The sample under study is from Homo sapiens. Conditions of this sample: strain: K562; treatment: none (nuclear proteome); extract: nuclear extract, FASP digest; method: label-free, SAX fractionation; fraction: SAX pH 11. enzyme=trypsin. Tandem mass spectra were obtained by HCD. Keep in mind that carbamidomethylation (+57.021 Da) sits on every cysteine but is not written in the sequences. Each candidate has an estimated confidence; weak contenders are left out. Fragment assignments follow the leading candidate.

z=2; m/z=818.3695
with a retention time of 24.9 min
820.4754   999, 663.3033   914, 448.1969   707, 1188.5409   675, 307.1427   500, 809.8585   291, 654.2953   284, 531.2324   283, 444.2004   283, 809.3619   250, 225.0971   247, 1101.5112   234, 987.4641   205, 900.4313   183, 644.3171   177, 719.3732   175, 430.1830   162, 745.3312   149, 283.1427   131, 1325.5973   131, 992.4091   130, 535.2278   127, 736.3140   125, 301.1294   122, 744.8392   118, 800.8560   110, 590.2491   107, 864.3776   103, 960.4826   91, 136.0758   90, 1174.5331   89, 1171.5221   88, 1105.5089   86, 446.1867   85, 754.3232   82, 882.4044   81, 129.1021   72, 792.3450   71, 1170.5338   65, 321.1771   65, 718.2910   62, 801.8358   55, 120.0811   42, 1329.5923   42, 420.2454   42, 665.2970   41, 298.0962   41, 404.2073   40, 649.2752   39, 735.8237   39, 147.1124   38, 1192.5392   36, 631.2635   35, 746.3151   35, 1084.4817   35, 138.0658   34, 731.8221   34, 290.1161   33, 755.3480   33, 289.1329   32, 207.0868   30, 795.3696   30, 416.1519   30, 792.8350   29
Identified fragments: 147.1124 [y1 +K] | 307.1427 [y2 +C] | 444.2004 [y3 +H] | 531.2324 [y4 +S] | 644.3171 [y5 +L] | 900.4313 [y8 +GAQ] | 987.4641 [y9 +S] | 1101.5112 [y10 +N] | 1188.5409 [y11 +S] | 1325.5973 [y12 +H] | 663.3033 [y12^2] | 744.8392 [y13^2 +Y] | 448.1969 [b3 +FYH] | 535.2278 [b4 +S] | 649.2752 [b5 +N] | 992.4091 [b9] | 1105.5089 [b10 +L] | 1192.5392 [b11 +S] | 1329.5923 [b12 +H] | 665.2970 [b12^2] | 129.1021 [y1-H2O] | 289.1329 [y2-H2O] | 290.1161 [y2-NH3] | 755.3480 [y6-NH3] | 1084.4817 [y10-NH3] | 1170.5338 [y11-H2O] | 1171.5221 [y11-NH3] | 654.2953 [y12-H2O^2] | 735.8237 [y13-H2O^2] | 430.1830 [b3-H2O] | 631.2635 [b5-H2O] | 718.2910 [b6-H2O] | 1174.5331 [b11-H2O] | 283.1427 [a2] | 809.3619 [precursor-H2O^2] | 809.8585 [precursor-NH3^2] | 207.0868 [HS-H2O internal] | 225.0971 [HS internal] | 298.0962 [HC internal] | 301.1294 [YH internal] | 120.0811 [Imm-F] | 136.0758 [Imm-Y]
Peptide: FYHSNSGAQLSHCK 0.99
Molecular formula: C70H102N22O22S; From protein: Cip1-interacting zinc finger protein (CIZ1, Q9ULV3); Protein's organism: Homo sapiens